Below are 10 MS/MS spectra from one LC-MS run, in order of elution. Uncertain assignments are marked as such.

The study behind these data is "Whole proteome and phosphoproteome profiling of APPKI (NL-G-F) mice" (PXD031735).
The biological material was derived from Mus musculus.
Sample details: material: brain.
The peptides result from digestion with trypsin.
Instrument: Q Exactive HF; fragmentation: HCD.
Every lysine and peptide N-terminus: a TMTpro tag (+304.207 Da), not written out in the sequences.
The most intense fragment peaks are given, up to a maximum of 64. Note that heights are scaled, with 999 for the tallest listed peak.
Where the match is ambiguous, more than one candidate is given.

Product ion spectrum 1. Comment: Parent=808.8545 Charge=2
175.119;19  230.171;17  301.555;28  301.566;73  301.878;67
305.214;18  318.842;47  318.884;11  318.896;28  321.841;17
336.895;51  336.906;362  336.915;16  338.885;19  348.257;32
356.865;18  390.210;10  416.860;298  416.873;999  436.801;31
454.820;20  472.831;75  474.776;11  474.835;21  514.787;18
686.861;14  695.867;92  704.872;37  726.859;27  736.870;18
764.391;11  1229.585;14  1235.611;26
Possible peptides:
1. M(ox)SM(ox)S(ph)SISSGSAR	0.40
2. M(ox)S(ph)M(ox)SSISSGSAR	0.40
The peaks do not settle the modification site.
Assignments (first sequence):
ion	m/z
y1	175.119
intact tag	305.214
y4	390.210
y8	764.391

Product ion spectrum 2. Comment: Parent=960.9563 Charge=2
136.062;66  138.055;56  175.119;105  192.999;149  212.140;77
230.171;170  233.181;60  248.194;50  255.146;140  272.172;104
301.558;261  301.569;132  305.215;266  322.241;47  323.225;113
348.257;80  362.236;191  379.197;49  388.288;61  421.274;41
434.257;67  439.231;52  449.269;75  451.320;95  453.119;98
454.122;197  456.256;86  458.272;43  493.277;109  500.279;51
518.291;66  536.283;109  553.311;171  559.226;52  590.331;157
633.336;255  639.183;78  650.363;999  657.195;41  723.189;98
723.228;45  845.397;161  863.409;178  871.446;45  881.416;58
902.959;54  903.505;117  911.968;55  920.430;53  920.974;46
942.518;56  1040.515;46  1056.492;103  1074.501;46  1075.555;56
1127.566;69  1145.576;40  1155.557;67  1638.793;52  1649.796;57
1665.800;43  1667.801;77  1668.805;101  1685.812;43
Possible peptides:
1. GSS(ph)TEDGPGVPPPSPR	0.75
2. GSST(ph)EDGPGVPPPSPR	0.20
The peaks do not settle the modification site.
Assignments (first sequence):
ion	m/z
y1	175.119
y2-NH3	255.146
y2	272.172
intact tag	305.215
b1	362.236
internal PPPS	379.197
a2	421.274
y4-NH3	439.231
b2	449.269
y4	456.256
b3-H3PO4	518.291
y5-NH3	536.283
y5	553.311
y6-NH3	633.336
y6	650.363
b6-H3PO4	863.409
y9	903.505
prec-H3PO4^2	911.968
b7-H3PO4	920.430
y10-H2O	942.518
b9-H3PO4	1074.501
y11	1075.555

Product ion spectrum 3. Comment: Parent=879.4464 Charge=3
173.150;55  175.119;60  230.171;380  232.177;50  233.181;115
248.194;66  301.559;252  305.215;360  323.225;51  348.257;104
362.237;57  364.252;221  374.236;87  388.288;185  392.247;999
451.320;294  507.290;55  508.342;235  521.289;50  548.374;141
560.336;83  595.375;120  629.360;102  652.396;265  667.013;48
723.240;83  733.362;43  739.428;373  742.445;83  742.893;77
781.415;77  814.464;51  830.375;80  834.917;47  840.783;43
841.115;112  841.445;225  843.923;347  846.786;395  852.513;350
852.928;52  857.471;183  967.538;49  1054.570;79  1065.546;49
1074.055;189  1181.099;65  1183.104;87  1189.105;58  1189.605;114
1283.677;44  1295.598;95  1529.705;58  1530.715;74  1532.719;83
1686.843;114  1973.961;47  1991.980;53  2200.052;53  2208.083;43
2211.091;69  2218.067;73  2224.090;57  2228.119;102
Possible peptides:
1. SPAS(ph)IDRQNTQSDISGSGK	0.99
Modifications: phosphorylation on S4
Theoretical neutral mass: 2635.3100 Da
Matched intensity: 60%
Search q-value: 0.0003
Assignments:
ion	m/z
intact tag	305.215
a1	364.252
b1	392.247
y1	451.320
b7-H3PO4^2	507.290
y2	508.342
b3	560.336
y3	595.375
b4-H3PO4	629.360
y4	652.396
y5	739.428
b5-H3PO4	742.445
b11-H3PO4^2	742.893
y13^2	841.445
b13-H3PO4^2	843.923
prec-H3PO4^3	846.786
y6	852.513
b6-H3PO4	857.471
y7	967.538
y8	1054.570
y18-H3PO4^2	1074.055
y10	1283.677
b13-H3PO4	1686.843

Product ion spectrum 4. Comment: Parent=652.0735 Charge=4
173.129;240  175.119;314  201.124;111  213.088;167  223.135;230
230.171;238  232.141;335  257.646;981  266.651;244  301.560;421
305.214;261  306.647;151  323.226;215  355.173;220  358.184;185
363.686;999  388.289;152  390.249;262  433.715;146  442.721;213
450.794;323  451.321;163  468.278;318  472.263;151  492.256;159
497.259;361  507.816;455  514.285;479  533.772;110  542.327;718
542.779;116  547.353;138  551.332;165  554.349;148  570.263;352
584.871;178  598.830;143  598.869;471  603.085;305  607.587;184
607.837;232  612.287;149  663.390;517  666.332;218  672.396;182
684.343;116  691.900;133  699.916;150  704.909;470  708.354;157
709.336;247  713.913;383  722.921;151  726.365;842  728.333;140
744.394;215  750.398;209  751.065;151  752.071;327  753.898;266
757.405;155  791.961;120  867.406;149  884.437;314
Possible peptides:
1. YKNS(ph)LETVGTPDS(ph)GRGR	0.95
Modifications: phosphorylation on S4 and phosphorylation on S13
Theoretical neutral mass: 2604.2595 Da
Matched intensity: 54%
Assignments:
ion	m/z
internal TV-CO	173.129
y1	175.119
internal TV	201.124
internal PD	213.088
y4^2	223.135
y2	232.141
y5-H3PO4^2	257.646
intact tag	305.214
y7-H3PO4^2	363.686
y9-H3PO4^2	442.721
b2^2	450.794
b1	468.278
y10-H3PO4^2	492.256
b3^2	507.816
y5-H3PO4	514.285
b4-H3PO4^2	542.327
y11-H3PO4^2	542.779
internal KN	547.353
b5-H3PO4^2	598.869
b6-H3PO4^2	663.390
b7-H3PO4^2	713.913
y7-H3PO4	726.365
b7-H2O^2	753.898
b9-H3PO4^2	791.961
y9-H3PO4	884.437

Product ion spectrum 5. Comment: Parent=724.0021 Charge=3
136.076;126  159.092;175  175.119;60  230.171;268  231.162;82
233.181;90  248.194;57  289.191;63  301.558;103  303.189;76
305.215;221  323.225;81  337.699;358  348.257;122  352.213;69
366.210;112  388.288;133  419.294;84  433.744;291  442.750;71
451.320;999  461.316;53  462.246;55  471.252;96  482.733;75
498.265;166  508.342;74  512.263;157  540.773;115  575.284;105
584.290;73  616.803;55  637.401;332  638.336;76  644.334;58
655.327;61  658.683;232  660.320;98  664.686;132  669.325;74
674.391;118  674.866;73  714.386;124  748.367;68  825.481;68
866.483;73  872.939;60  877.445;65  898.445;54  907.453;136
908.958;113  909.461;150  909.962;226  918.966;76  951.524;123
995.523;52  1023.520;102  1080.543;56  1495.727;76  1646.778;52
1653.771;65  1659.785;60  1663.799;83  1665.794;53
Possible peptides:
1. RSGS(ph)GYEGS(ph)TSWK	0.55
2. RSGS(ph)GYEGSTS(ph)WK	0.30
3. RSGS(ph)GYEGST(ph)SWK	0.15
The peaks do not settle the modification site.
Assignments (first sequence):
ion	m/z
imm Y	136.076
imm W	159.092
b1^2	231.162
b3^2	303.189
intact tag	305.215
b4-H3PO4^2	337.699
b5-H3PO4^2	366.210
y1	451.320
b1	461.316
b7-H3PO4^2	512.263
b8-H3PO4^2	540.773
y2	637.401
b4-H3PO4	674.391
y4	825.481
y6-H3PO4	951.524
b7-H3PO4	1023.520
b8-H3PO4	1080.543

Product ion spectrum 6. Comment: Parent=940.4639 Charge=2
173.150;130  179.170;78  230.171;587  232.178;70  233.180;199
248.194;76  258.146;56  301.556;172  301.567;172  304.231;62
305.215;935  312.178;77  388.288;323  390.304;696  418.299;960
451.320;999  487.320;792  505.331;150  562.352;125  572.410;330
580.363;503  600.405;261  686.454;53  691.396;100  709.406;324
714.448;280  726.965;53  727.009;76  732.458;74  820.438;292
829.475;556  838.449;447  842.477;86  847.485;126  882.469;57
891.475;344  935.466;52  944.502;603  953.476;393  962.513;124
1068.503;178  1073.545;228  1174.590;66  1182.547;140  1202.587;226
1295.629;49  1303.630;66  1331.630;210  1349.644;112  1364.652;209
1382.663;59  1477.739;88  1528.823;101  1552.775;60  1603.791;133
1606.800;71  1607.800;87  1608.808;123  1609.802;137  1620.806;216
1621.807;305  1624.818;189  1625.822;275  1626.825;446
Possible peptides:
1. IS(ph)LNDDEEEK	0.99
Modifications: phosphorylation on S2
Theoretical neutral mass: 1878.9109 Da
Matched intensity: 64%
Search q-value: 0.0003
Assignments:
ion	m/z
intact tag	305.215
a1	390.304
b1	418.299
y1	451.320
b2-H3PO4	487.320
y2-H2O	562.352
y2	580.363
b3-H3PO4	600.405
y3-H2O	691.396
y3	709.406
b4-H3PO4	714.448
y4-H2O	820.438
b5-H3PO4	829.475
y4	838.449
prec-H3PO4^2	891.475
y5-H2O	935.466
b6-H3PO4	944.502
y5	953.476
y6	1068.503
b7-H3PO4	1073.545
y7	1182.547
b8-H3PO4	1202.587
y8	1295.629
b9-H3PO4	1331.630
y9-H3PO4	1364.652

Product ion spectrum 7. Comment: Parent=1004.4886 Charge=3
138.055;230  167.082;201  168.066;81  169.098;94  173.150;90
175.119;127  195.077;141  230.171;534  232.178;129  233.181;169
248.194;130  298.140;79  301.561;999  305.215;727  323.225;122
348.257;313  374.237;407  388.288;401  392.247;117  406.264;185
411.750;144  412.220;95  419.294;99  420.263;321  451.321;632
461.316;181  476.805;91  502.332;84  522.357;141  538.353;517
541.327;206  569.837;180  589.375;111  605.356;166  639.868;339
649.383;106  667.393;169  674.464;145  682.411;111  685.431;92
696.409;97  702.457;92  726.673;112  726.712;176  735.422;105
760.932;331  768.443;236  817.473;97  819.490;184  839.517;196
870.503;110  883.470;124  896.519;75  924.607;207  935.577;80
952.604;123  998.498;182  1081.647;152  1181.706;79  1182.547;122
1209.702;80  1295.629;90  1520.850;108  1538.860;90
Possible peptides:
1. RQLHIEGAS(ph)LELS(ph)DDDTESK	0.90
Modifications: phosphorylation on S9 and phosphorylation on S13
Theoretical neutral mass: 3010.4183 Da
Matched intensity: 52%
Assignments:
ion	m/z
intact tag	305.215
b4-NH3^2	411.750
b4^2	420.263
y1	451.321
b1	461.316
b5^2	476.805
y2	538.353
b6^2	541.327
b7^2	569.837
b2	589.375
b8^2	605.356
b9-H3PO4^2	639.868
y3-H2O	649.383
y3	667.393
a3	674.464
b3-NH3	685.431
b10-H3PO4^2	696.409
b3	702.457
b11-H3PO4^2	760.932
y4	768.443
b12-H3PO4^2	817.473
b4	839.517
y5	883.470
a5	924.607
b5-NH3	935.577
b5	952.604
y6	998.498
b6	1081.647
a8	1181.706
y8-H3PO4	1182.547
b8	1209.702
y9-H3PO4	1295.629
b11-H3PO4	1520.850

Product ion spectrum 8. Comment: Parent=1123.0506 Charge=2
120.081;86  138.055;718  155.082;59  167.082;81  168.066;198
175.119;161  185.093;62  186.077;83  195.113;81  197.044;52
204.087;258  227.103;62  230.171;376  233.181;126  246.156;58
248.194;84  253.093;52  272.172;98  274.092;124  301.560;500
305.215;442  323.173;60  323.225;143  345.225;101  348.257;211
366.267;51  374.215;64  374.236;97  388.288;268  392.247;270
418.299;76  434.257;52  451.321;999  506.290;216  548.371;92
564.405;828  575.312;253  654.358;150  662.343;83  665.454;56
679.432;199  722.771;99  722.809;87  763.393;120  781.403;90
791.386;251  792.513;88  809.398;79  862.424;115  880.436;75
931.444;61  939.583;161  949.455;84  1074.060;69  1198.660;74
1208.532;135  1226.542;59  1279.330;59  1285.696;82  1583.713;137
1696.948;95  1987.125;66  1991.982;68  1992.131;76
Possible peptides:
1. SNS(ph)SEASSGDFLDLK	0.50
2. SNSSEAS(ph)SGDFLDLK	0.35
3. SNSS(ph)EASSGDFLDLK	0.15
The peaks do not settle the modification site.
Assignments (first sequence):
ion	m/z
imm F	120.081
intact tag	305.215
b1	392.247
y1	451.321
b2	506.290
y2	564.405
b3-H3PO4	575.312
b4-H3PO4	662.343
y3	679.432
b5-H3PO4	791.386
y4	792.513
b6-H3PO4	862.424
y5	939.583
b7-H3PO4	949.455
prec-H3PO4^2	1074.060
y8	1198.660
b10-H3PO4	1208.532
y9	1285.696
b13-H3PO4	1583.713

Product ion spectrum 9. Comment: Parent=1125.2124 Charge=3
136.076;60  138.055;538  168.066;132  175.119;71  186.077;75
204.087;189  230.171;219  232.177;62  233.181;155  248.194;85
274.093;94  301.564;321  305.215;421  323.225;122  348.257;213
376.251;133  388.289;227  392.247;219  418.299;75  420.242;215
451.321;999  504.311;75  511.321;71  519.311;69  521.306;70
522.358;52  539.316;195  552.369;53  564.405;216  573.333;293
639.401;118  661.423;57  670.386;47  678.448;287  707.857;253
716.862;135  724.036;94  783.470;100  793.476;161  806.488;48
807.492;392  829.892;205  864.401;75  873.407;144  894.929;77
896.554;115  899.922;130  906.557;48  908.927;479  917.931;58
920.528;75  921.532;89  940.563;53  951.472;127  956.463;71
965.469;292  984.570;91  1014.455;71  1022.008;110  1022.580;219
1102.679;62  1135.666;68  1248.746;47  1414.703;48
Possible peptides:
1. SFPSRS(ph)PSQGDEDS(ph)ALILTQDNLK	0.45
2. SFPS(ph)RSPSQGDEDS(ph)ALILTQDNLK	0.20
3. SFPSRSPS(ph)QGDEDS(ph)ALILTQDNLK	0.15
The peaks do not settle the modification site.
Assignments (first sequence):
ion	m/z
intact tag	305.215
b1	392.247
y1	451.321
a2	511.321
b2-H2O	521.306
b2	539.316
y2	564.405
y3-NH3	661.423
y3	678.448
b11-H3PO4^2	716.862
y4	793.476
y5	921.532
b16-H3PO4^2	1014.455
y6	1022.580
y7	1135.666
y8	1248.746

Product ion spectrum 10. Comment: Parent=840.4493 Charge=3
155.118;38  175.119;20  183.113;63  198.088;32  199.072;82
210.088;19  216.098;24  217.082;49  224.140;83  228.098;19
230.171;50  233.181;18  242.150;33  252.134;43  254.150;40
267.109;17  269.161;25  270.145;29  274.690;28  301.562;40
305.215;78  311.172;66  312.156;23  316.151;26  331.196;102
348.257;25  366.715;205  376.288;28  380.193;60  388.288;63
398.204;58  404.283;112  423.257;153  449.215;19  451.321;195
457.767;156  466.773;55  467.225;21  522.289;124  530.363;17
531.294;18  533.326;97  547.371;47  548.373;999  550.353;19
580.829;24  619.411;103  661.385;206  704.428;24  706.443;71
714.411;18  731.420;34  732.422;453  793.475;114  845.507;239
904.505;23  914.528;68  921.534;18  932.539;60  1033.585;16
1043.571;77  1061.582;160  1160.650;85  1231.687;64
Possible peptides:
1. VEQALSEVASS(ph)LQSSAPK	0.50
2. VEQALSEVAS(ph)SLQSSAPK	0.45
The peaks do not settle the modification site.
Assignments (first sequence):
ion	m/z
internal QS-H2O	198.088
internal SE-H2O	199.072
internal QS	216.098
internal SE	217.082
internal LQ	242.150
y2^2	274.690
intact tag	305.215
internal SEV	316.151
a1	376.288
b1	404.283
y1	451.321
y2-H2O	530.363
b2	533.326
y2	548.373
y3	619.411
b3	661.385
a4	704.428
y4	706.443
b4-H2O	714.411
b4	732.422
y5	793.475
b5	845.507
y6-NH3	904.505
b6-H2O	914.528
y6	921.534
b6	932.539
a7	1033.585
b7-H2O	1043.571
b7	1061.582
b8	1160.650
b9	1231.687